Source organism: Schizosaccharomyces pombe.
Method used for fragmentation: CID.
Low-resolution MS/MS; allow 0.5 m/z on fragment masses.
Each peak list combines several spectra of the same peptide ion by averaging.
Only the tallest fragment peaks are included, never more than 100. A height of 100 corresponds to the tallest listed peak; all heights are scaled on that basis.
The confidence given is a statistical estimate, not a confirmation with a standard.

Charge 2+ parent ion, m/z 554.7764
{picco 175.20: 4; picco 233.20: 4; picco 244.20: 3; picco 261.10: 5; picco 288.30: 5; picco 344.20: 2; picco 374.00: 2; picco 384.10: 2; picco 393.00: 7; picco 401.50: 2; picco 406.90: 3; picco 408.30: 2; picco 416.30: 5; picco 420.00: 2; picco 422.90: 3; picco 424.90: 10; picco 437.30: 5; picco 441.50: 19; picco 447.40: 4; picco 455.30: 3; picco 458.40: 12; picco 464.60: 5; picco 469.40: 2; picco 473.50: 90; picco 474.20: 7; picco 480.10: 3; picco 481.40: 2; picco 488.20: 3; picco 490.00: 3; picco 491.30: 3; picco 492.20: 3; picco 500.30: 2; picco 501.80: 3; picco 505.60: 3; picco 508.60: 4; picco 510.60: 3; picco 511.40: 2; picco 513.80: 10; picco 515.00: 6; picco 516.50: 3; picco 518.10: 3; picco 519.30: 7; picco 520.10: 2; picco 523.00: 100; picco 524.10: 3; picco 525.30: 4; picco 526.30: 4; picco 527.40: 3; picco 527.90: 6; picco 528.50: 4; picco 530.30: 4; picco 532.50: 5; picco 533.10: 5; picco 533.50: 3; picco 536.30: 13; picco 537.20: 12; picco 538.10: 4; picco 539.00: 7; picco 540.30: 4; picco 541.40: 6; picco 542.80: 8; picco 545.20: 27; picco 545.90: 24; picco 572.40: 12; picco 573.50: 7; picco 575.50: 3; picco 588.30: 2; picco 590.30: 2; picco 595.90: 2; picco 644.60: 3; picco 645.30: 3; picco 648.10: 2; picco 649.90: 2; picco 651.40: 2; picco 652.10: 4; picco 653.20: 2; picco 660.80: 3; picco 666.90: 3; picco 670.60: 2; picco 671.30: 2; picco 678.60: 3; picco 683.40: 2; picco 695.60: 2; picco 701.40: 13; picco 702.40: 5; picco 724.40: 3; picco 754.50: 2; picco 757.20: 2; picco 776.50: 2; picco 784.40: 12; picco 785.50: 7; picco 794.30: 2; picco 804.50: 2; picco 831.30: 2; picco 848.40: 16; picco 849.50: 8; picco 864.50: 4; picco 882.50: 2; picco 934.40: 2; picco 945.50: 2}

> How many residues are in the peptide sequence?
Residue count: 9.

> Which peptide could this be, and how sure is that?
YPM(+15.99)ENGIIR (confidence 99%)

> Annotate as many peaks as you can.
y8 2+ 473.50; p-H2O 2+ 545.90; y7 848.40; y6 701.40; y5 572.40; y4 458.40; y7 2+ 424.90; y7 isotope 849.50; y6 isotope 702.40; y2 288.30; b2 261.10; a2 233.20; y1 175.20; y8 945.50; y6-H2O 683.40; b8 934.40